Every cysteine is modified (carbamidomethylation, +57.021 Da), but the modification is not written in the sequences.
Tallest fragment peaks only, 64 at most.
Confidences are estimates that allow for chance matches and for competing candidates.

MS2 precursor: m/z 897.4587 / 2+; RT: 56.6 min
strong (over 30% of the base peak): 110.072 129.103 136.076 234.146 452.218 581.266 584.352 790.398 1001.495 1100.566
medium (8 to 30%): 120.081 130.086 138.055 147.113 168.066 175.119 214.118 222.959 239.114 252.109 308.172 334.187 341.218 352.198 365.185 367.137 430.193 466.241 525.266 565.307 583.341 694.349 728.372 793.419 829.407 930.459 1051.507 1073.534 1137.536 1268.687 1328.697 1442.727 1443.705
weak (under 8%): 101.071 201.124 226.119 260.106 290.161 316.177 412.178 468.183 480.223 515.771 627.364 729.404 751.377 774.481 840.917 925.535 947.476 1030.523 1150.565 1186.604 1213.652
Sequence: LTHNDIVATTYLSMSK [99%]
Molecular formula: C78H128N20O26S
Calculated mass: 1792.9029 Da
Mass error: -0.0 ppm
Source protein: Dysferlin (DYSF, O75923)
Protein positions: 469-484
Neutral mass: 1792.903 Da
Order not fixed by the main ion series: none
Marked peaks: imm H (110.07), y1-H2O (129.10), y1-NH3 (130.09), imm Y (136.08), y1 (147.11), int. LS (201.12), y2 (234.15), int. TH (239.11), int. HN (252.11), b3-H2O (334.19), b3 (352.20), y3 (365.19), int. HND (367.14), y4 (452.22), b4 (466.24), int. THND (468.18), int. HNDI (480.22), b10-NH3^2+ (525.27), y5 (565.31), b5 (581.27), b6 (694.35), y6 (728.37), y14^2+ (790.40), b7 (793.42), y7 (829.41), y15^2+ (840.92), y8 (930.46), y9 (1001.50), y10 (1100.57), y11 (1213.65), y12 (1328.70), y13 (1442.73)

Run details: Sample source (organism): Homo sapiens. Recorded for this sample: material: liver tissue; method: LC-MS/MS, Q Exactive HF. Peptides were produced with trypsin as the protease. Which fragmentation method? HCD.